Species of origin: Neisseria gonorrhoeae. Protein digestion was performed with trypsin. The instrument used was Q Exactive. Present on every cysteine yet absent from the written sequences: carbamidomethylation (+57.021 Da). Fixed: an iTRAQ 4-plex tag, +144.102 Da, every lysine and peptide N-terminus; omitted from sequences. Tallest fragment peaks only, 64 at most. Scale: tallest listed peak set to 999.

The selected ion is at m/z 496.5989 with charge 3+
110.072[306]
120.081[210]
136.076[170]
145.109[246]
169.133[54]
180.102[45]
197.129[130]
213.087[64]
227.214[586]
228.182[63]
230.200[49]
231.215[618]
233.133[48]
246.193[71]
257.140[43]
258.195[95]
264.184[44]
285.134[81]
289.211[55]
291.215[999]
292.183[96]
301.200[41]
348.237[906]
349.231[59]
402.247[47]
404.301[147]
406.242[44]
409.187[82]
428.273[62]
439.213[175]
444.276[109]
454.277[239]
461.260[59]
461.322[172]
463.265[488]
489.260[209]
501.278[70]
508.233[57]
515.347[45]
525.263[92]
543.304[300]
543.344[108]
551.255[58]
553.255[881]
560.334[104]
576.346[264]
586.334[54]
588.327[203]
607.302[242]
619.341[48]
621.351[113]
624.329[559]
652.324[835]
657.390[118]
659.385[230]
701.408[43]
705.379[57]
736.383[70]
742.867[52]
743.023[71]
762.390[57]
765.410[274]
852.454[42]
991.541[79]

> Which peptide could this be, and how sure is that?
FM[Oxidation]NVLM[Oxidation]IDGK
Estimated confidence: very high
Other possibilities: none in contention

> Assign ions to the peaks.
291.22 is y1 | 348.24 is y2 | 463.27 is y3 | 576.35 is y4 | 439.21 is b2 | 553.26 is b3 | 652.32 is b4 | 765.41 is b5 | 659.39 is y5-CH4SO | 705.38 is y5-H2O | 489.26 is b3-CH4SO | 588.33 is b4-CH4SO | 701.41 is b5-CH4SO | 264.18 is a1 | 525.26 is a3 | 624.33 is a4 | 120.08 is Imm-F | 145.11 is whole tag
Apparently also in the isolation window: LWVNPDCGLK/3 at m/z 497.27, with 404.30 is y2 | 444.28 is b2 | 461.32 is y3 | 543.34 is b3 | 621.35 is y4 | 736.38 is y5